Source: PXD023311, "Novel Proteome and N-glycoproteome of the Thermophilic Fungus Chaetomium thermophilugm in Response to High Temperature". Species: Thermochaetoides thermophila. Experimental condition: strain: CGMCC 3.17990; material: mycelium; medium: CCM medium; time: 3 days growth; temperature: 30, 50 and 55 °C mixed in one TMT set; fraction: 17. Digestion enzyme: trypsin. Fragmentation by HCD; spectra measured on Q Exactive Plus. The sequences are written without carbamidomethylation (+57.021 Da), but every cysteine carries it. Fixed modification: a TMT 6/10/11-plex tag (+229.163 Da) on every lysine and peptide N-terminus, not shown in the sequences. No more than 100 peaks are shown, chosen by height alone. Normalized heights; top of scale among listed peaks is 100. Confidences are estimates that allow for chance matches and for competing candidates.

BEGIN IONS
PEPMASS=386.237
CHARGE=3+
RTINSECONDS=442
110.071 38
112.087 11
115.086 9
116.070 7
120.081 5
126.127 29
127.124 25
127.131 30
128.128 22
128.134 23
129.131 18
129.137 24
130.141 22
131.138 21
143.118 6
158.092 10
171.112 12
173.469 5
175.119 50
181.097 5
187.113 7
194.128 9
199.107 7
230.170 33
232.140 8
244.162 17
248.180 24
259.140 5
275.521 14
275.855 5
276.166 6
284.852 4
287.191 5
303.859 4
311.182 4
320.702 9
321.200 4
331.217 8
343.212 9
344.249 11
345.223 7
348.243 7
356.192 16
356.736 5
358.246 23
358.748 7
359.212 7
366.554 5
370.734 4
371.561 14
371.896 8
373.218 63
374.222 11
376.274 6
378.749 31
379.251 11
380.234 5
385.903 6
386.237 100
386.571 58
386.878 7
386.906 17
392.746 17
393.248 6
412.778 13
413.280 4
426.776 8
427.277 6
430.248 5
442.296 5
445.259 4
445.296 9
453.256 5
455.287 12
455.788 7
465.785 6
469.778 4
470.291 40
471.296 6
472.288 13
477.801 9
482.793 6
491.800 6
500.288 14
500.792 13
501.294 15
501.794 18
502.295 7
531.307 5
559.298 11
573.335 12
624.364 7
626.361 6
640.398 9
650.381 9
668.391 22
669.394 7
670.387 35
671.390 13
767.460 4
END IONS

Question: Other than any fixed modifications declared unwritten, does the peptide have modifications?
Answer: No modifications to list.

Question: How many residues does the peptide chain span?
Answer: Residues: 8.

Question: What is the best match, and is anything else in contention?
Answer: TRPTVPTR, secure, 99%

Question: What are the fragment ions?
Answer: 386.237 p^3+, 373.218 y3, 386.571 p^3+ 13C, 175.119 y1, 470.291 b2-17, 670.387 y6, 230.170 cleaved tag, 127.131 tag reporter, 126.127 tag reporter, 127.124 tag reporter, 129.137 tag reporter, 128.134 tag reporter, 128.128 tag reporter, 668.391 b4-17, 130.141 tag reporter, 131.138 tag reporter, 129.131 tag reporter, 392.746 b5^2+, 386.906 p^3+ 13C2, 244.162 b2^2+, 356.192 y3-17, 472.288 y4, 671.390 y6 13C, 573.335 y5, 374.222 y3 13C, 112.087 R-17 immonium, 158.092 y1-17, 343.212 b4^2+, 331.217 b1, 187.113 y3^2+, 669.394 b4-17 13C, 491.800 b7^2+, 393.248 b5^2+ 13C, 471.296 b2-17 13C, 482.793 b7-18^2+, 276.166 y2, 380.234 p-18^3+, 259.140 y2-17, 767.460 b5-17

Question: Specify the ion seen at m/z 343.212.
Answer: The peak at m/z 343.212 belongs to b4^2+, i.e. the first 4 residues (TRPT), charge 2+.